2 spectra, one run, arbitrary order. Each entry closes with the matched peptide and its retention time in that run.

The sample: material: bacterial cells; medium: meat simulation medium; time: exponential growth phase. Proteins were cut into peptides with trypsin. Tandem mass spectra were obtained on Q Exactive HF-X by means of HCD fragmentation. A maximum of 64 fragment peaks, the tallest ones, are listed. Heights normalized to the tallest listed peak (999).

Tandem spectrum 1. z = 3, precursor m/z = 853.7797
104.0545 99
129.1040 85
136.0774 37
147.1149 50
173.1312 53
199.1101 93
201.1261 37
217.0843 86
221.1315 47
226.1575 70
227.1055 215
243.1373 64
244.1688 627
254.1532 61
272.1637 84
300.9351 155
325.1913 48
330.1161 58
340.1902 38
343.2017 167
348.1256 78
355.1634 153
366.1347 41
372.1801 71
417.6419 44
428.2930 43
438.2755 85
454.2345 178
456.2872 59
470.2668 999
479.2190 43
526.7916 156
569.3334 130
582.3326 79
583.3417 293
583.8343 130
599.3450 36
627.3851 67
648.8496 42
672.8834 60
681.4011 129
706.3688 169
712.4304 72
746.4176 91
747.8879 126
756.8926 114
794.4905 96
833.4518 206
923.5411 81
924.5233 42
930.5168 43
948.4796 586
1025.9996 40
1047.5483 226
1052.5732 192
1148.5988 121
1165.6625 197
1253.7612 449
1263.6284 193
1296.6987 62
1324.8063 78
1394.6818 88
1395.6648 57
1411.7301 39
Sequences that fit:
1. PEQVKVIEELMDTVDSYIPEPK (prob. 0.99)
Marked peaks: y4 = 470.2668; y2 = 244.1688; y8 = 948.4796; y9 = 1047.5483; b2 = 227.1055; y7 = 833.4518; b10 = 1165.6625; y11 = 1263.6284; b9 = 1052.5732; b4 = 454.2345; b12(2+) = 706.3688; b9(2+) = 526.7916; b3 = 355.1634; b6 = 681.4011; b13-18(2+) = 747.8879; y10 = 1148.5988; b13(2+) = 756.8926; M immonium = 104.0545; b7 = 794.4905; a2 = 199.1101; y6 = 746.4176; internal-DT = 217.0843; y1-18 = 129.1040; b5 = 582.3326; internal-MDT = 348.1256; internal-IEE = 372.1801; y2-18 = 226.1575; internal-IE = 243.1373; b11 = 1296.6987; internal-MDT-18 = 330.1161; internal-TV-28 = 173.1312; y1 = 147.1149; internal-DSYI = 479.2190; b11(2+) = 648.8496; internal-DSY = 366.1347; b12 = 1411.7301; internal-IPE = 340.1902; internal-TV = 201.1261; Y immonium = 136.0774
Recorded at 69.3 min

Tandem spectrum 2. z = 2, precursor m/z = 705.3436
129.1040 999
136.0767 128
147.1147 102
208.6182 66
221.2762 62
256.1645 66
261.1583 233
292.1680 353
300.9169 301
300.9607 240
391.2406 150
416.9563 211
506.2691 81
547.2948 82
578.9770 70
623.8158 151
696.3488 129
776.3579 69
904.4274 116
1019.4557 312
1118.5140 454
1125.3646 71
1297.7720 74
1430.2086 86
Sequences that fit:
1. YKVDQNDNTANK (prob. 0.99)
Marked peaks: y1-18 = 129.1040; y10 = 1118.5140; b2 = 292.1680; y9 = 1019.4557; y2 = 261.1583; y11(2+) = 623.8158; b3 = 391.2406; precursor-18(2+) = 696.3488; Y immonium = 136.0767; y8 = 904.4274; y1 = 147.1147; y5 = 547.2948; b4 = 506.2691; y7 = 776.3579
Recorded at 23.1 min